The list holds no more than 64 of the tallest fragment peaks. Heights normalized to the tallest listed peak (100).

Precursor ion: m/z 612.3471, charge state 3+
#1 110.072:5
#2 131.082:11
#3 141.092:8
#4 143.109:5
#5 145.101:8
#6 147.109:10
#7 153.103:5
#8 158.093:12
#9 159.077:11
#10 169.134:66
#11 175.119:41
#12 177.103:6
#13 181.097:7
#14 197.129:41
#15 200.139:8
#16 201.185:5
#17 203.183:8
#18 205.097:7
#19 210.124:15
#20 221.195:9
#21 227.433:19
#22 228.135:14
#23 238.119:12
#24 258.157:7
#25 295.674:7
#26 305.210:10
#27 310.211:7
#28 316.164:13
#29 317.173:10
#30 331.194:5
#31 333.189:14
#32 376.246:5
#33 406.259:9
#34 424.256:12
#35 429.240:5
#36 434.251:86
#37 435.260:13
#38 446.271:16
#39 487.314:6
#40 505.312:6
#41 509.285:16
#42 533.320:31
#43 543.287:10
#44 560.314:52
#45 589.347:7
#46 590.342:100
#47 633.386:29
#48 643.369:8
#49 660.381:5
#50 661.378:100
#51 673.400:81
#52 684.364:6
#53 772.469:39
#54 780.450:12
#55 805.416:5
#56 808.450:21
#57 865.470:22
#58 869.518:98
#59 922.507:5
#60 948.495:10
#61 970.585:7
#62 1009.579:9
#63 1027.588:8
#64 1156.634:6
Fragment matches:
- 131.08: internal GT-CO
- 158.09: y1-NH3
- 159.08: internal GT
- 169.13: internal PV-CO
- 175.12: y1
- 177.10: internal FG-CO
- 197.13: internal PV
- 200.14: internal IN-CO
- 205.10: internal FG
- 228.14: internal IN
- 258.16: y2-H2O
- 305.21: cleaved tag
- 310.21: internal PVI
- 316.16: y3-NH3
- 333.19: y3
- 406.26: a1
- 424.26: internal PVIN
- 429.24: y4-NH3
- 434.25: b1
- 435.26: y8++
- 446.27: y4
- 533.32: b2
- 543.29: y5-NH3
- 560.31: y5
- 590.34: b3
- 633.39: a4
- 643.37: b4-H2O
- 661.38: b4
- 673.40: y6
- 772.47: y7
- 780.45: a5
- 808.45: b5
- 865.47: b6
- 869.52: y8
- 948.50: b7-H2O
- 1009.58: y10-H2O
- 1027.59: y10
- 1156.63: y11-H2O
Interpretation: [+304.2054]-EVGAFGTPVINLGTR
Confidence: confident, 99%
Chemical formula: C75[13C]7H135N22[15N]O24
Monoisotopic mass: 1834.0256 Da
Cleavages seen: 13 of 14
Species: Capra hircus
Neutral mass: 1834.019 Da
Order not fixed by the main ion series: G13-T14

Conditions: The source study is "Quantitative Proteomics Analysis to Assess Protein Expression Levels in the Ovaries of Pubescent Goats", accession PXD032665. Sample source (organism): Capra hircus. The proteins had been digested by trypsin. Instrument | Q Exactive HF.